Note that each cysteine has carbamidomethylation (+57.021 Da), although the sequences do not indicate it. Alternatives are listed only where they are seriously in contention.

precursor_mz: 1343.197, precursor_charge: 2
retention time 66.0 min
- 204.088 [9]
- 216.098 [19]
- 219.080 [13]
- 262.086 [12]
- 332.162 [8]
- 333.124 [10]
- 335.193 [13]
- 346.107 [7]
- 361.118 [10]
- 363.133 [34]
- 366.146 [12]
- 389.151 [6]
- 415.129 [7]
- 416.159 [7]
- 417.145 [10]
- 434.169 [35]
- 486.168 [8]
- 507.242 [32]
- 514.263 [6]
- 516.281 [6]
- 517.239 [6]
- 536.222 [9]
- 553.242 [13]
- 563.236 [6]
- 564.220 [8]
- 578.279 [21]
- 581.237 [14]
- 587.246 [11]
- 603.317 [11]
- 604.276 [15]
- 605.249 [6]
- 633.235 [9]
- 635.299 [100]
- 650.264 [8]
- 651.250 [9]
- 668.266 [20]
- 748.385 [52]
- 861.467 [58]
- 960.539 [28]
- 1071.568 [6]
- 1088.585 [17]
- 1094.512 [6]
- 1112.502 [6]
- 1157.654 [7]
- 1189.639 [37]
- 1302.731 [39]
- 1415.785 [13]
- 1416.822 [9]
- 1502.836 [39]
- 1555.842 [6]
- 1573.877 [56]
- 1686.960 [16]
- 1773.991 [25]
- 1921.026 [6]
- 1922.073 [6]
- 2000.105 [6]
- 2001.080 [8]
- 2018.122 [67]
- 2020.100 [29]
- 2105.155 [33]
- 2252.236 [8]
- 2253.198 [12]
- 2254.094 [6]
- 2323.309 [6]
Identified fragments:
b2	216.10
M[+15.9949]A internal	219.08
NM[+15.9949] internal	262.09
FSP internal	332.16
NM[+15.9949]A internal	333.12
y3	335.19
b3-NH3	346.11
b3	363.13
M[+15.9949]AF internal	366.15
b4-H2O	416.16
b4-NH3	417.15
b4	434.17
y5	507.24
PFSIA internal	516.28
b5-CH4SO	517.24
a5	553.24
b5-H2O	563.24
b5-NH3	564.22
y6	578.28
b5	581.24
PFSIAS internal	603.32
b6-CH4SO	604.28
y7	635.30
b6-H2O	650.26
b6-NH3	651.25
b6	668.27
y8	748.39
y9	861.47
y10	960.54
y11-NH3	1071.57
y11	1088.59
b10-H2O	1094.51
b10	1112.50
y12	1189.64
y13	1302.73
y14	1415.79
y15	1502.84
y16-H2O	1555.84
y16	1573.88
y17	1686.96
y18	1773.99
y19	1921.03
y20-H2O	2000.11
y20-NH3	2001.08
y20	2018.12
y21	2105.16
y22	2252.24
Proposed peptide: TNM[+15.9949]AFSPFSIASLLTQVLLGAGDSTK, secure, 99%
Modified residues: oxidation on M3
Molecular formula: C119H193N29O39S
Theoretical neutral mass: 2684.3731 Da
Explained intensity: 86%
Bonds covered: 21 of 25
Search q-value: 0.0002
Protein: Plasma protease C1 inhibitor (Serping1, P97290)
Protein's organism: Mus musculus
Order taken from the database: T1-N2, G22-D23, S24-K26

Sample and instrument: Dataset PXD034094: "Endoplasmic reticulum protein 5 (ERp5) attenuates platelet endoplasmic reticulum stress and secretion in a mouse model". Organism of origin: Mus musculus. The sample: genotype: wild type; material: platelet releasate; treatment: thrombin 0.5 U/ml; time: 5 min; sex: male. Protease for the digest: trypsin. How were the spectra acquired? On Q Exactive HF, using HCD.